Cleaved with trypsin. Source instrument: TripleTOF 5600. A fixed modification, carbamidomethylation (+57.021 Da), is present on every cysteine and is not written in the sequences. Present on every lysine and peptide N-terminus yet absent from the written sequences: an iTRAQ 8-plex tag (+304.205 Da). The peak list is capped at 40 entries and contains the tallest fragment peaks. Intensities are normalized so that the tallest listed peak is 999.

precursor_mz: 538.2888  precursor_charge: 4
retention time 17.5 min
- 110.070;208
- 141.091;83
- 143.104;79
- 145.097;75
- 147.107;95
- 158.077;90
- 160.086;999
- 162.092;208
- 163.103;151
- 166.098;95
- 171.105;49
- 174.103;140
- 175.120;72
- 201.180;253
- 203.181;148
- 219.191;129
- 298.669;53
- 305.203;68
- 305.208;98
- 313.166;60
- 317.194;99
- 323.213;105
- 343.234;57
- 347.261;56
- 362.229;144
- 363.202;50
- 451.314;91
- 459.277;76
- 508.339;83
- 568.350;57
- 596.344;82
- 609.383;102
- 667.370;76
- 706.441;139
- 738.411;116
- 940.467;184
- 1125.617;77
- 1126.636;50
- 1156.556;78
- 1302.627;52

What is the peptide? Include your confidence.
GPHAASDFSQAAPTGK
ID confidence: 0.99

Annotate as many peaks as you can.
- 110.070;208 immonium H
- 141.091;83 ?
- 143.104;79 ?
- 145.097;75 ?
- 147.107;95 ?
- 158.077;90 ?
- 160.086;999 ?
- 162.092;208 ?
- 163.103;151 ?
- 166.098;95 ?
- 171.105;49 ?
- 174.103;140 ?
- 175.120;72 ?
- 201.180;253 ?
- 203.181;148 ?
- 219.191;129 ?
- 298.669;53 b3^2
- 305.203;68 y3^2
- 305.208;98 intact tag
- 313.166;60 ?
- 317.194;99 ?
- 323.213;105 ?
- 343.234;57 ?
- 347.261;56 ?
- 362.229;144 b1
- 363.202;50 ?
- 451.314;91 y1
- 459.277;76 b2
- 508.339;83 y2
- 568.350;57 a3
- 596.344;82 b3
- 609.383;102 y3
- 667.370;76 b4
- 706.441;139 y4
- 738.411;116 b5
- 940.467;184 b7
- 1125.617;77 ?
- 1126.636;50 ?
- 1156.556;78 b9-H2O
- 1302.627;52 b10

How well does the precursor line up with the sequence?
The calculated m/z comes out at 538.2917, for an error of -5.4 ppm.